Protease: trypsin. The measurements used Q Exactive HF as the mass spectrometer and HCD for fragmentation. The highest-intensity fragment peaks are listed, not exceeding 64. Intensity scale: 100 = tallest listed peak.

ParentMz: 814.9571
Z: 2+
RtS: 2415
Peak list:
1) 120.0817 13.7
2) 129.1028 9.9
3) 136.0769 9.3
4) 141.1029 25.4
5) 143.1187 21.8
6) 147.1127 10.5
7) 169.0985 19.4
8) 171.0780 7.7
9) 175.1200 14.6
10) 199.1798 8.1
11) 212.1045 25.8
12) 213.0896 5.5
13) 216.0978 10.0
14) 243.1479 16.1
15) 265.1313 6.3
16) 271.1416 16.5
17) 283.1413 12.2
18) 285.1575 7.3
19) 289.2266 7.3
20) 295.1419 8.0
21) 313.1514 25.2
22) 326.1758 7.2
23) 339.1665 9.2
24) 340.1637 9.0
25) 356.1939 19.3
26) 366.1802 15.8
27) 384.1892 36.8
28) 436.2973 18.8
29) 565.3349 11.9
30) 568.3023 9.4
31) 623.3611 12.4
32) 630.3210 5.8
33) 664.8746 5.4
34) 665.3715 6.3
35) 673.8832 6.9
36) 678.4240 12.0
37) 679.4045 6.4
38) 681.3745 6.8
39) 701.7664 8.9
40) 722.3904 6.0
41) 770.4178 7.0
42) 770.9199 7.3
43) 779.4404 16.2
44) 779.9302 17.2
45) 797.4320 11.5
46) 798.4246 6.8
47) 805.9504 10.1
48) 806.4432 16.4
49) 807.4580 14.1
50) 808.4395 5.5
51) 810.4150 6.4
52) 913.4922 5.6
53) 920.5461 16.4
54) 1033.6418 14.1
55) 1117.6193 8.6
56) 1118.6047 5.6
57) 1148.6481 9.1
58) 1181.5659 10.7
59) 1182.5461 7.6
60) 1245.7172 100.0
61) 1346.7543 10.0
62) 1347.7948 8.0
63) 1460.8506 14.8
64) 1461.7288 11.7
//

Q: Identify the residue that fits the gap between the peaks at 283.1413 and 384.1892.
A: Gap: 101.0479 | Match: threonine (T) | Residue mass: 101.0477

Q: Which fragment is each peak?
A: 147.1127 y1 +K, 289.2266 y2 +K(me), 436.2973 y3 +F, 565.3349 y4 +E, 678.4240 y5 +I, 807.4580 y6 +E, 920.5461 y7 +L, 1033.6418 y8 +I, 1148.6481 y9 +D, 1245.7172 y10 +P, 623.3611 y10++, 1346.7543 y11 +T, 673.8832 y11++, 779.4404 y13++ +PN, 169.0985 b2 +AP, 283.1413 b3 +N, 384.1892 b4 +T, 129.1028 y1-H2O, 664.8746 y11-H2O++, 665.3715 y11-NH3++, 722.3904 y12-NH3++, 770.4178 y13-H2O++, 770.9199 y13-NH3++, 265.1313 b3-H2O, 366.1802 b4-H2O, 141.1029 a2, 356.1939 a4, 805.9504 prec-H2O++, 806.4432 prec-NH3++, 212.1045 int. PN, 213.0896 int. PD, 216.0978 int. NT, 295.1419 int. PNT-H2O, 313.1514 int. PNT, 568.3023 int. PDILE, 120.0817 imm. F

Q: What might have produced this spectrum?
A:
1) APNTPDILEIEFK(me)K [0.90]

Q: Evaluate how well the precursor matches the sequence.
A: The computed m/z is 814.9483; the error is therefore +10.8 ppm.